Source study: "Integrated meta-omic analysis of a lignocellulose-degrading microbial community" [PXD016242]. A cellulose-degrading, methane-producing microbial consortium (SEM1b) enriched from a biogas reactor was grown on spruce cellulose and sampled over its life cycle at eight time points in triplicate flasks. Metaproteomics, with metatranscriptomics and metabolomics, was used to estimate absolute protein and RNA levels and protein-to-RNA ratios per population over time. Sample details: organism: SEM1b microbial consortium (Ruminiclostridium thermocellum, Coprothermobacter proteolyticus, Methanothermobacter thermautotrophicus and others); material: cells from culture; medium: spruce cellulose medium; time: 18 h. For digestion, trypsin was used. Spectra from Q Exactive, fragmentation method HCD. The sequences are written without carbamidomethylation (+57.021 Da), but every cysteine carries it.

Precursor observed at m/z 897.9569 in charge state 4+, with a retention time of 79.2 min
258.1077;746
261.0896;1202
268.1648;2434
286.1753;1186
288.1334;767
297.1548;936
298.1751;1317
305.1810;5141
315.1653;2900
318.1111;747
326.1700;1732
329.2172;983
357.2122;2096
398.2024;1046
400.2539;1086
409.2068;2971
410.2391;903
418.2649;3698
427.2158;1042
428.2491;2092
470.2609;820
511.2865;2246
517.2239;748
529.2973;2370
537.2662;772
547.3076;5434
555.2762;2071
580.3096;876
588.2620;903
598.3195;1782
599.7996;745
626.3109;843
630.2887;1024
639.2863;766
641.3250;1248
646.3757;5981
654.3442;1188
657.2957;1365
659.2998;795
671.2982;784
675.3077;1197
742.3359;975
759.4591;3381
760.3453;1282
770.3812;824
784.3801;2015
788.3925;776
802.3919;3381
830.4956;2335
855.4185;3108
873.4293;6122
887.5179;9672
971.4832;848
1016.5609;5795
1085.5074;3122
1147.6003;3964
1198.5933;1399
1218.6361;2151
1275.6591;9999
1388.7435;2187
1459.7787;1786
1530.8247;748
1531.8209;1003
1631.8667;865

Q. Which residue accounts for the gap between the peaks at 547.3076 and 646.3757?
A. They sit 99.0681 apart, and that matches valine (V) (residue mass 99.0684).

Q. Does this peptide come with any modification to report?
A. No reportable modification.

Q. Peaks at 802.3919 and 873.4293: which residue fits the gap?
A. Peak-to-peak difference 71.0374; matches alanine (A), residue mass 71.0371.

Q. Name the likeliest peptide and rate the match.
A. ITAAATSGEAPDITQVGSTWTAAIGAMEGALVELTGK [high, 99%]

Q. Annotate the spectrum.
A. 305.1810 is y3, 418.2649 is y4, 547.3076 is y5, 646.3757 is y6, 759.4591 is y7, 830.4956 is y8, 887.5179 is y9, 1016.5609 is y10, 1147.6003 is y11, 1218.6361 is y12, 1275.6591 is y13, 1388.7435 is y14, 1459.7787 is y15, 1530.8247 is y16, 1631.8667 is y17, 286.1753 is b3, 357.2122 is b4, 428.2491 is b5, 529.2973 is b6, 802.3919 is b9, 873.4293 is b10, 1085.5074 is b12, 1198.5933 is b13, 400.2539 is y4-H2O, 268.1648 is b3-H2O, 410.2391 is b5-H2O, 511.2865 is b6-H2O, 598.3195 is b7-H2O, 784.3801 is b9-H2O, 855.4185 is b10-H2O, 329.2172 is a4, 258.1077 is int. GEA, 261.0896 is int. ME, 288.1334 is int. TW, 315.1653 is int. TAAA, 318.1111 is int. MEG, 326.1700 is int. PDI, 427.2158 is int. PDIT, 555.2762 is int. PDITQ, 654.3442 is int. PDITQV, 1531.8209 is y16 iso1

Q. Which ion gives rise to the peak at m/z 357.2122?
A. What appears at m/z 357.2122 is b4, namely the first 4 residues (ITAA), charge 1+.